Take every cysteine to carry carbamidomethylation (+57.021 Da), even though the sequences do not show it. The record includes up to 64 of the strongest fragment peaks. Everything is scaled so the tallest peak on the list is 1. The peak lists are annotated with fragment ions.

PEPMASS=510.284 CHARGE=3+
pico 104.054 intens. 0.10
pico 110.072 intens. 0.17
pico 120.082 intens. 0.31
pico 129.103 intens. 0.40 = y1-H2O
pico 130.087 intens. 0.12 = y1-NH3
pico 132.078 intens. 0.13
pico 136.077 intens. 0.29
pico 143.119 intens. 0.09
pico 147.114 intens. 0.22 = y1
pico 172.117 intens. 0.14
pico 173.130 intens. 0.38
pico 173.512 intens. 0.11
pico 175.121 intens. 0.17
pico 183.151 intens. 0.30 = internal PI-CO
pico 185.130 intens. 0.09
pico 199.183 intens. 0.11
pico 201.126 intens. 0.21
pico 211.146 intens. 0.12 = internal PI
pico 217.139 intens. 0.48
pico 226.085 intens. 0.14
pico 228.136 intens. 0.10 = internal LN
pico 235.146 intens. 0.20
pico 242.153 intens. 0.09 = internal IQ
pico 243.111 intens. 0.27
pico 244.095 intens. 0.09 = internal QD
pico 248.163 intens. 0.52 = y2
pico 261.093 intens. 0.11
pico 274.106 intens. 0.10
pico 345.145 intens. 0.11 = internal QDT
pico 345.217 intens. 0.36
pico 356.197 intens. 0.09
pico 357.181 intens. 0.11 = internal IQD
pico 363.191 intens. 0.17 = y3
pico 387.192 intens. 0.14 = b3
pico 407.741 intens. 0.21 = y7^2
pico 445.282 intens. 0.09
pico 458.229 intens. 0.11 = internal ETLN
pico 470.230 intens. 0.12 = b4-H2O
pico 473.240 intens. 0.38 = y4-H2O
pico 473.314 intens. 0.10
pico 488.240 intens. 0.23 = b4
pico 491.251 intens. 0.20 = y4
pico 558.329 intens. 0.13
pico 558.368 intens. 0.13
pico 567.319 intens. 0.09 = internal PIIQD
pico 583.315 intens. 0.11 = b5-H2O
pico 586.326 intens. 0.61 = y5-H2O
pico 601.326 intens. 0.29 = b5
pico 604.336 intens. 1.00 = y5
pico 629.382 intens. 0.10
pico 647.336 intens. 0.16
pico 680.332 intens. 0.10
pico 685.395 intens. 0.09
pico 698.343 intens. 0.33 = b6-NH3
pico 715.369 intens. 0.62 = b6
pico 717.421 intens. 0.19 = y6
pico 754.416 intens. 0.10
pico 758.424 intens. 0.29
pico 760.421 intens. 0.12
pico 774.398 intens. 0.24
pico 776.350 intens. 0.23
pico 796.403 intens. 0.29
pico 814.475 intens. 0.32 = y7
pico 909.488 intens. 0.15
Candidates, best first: {"KEETLNPIIQDTK": 0.99}
Modifications: none | Elemental formula: C66H113N17O24 | Theoretical neutral mass: 1527.8144 Da | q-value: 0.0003 | Source protein: Inorganic pyrophosphatase (IPP1, P00817) | Residues: 62-74 | Cleavage: one end was not made by the enzyme | Order not fixed by the main ion series: K1-E3

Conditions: The sample comes from Saccharomyces cerevisiae. Experimental condition: method: nano C18 LC, Orbitrap Fusion DDA, label-free. Proteolysis: trypsin. The peptide ions were fragmented by HCD.